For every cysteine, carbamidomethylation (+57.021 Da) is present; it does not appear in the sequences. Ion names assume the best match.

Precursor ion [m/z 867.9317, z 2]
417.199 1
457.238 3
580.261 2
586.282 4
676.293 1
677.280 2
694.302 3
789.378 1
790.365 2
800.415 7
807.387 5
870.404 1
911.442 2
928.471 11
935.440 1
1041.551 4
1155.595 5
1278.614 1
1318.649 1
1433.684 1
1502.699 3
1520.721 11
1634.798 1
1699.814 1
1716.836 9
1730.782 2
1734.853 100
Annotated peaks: 417.20 (b4), 457.24 (y4), 580.26 (b5), 586.28 (y5), 676.29 (b6-H2O), 677.28 (b6-NH3), 694.30 (b6), 789.38 (b7-H2O), 790.37 (b7-NH3), 800.42 (y6), 807.39 (b7), 911.44 (y7-NH3), 928.47 (y7), 935.44 (b8), 1041.55 (y8), 1155.60 (y9), 1278.61 (b10), 1318.65 (y10), 1433.68 (y11), 1502.70 (y12-H2O), 1520.72 (y12), 1734.85 (parent)
Putative peptide: TLSDYNIQK[hydroxyisobutyryl]ESTLH (confidence 90%)
Mods: hydroxyisobutyrylation on K9
Mass error: +1.0 ppm
Peptide ends: one end was not made by the enzyme
Order not shown by the fragments: T1-L2, S11-H14

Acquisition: Organism of origin: Mus musculus. The sample: material: kidney. Digested with trypsin. Run on timsTOF Pro. Fragment peaks have been charge-reduced to 1+ wherever their charge could be determined.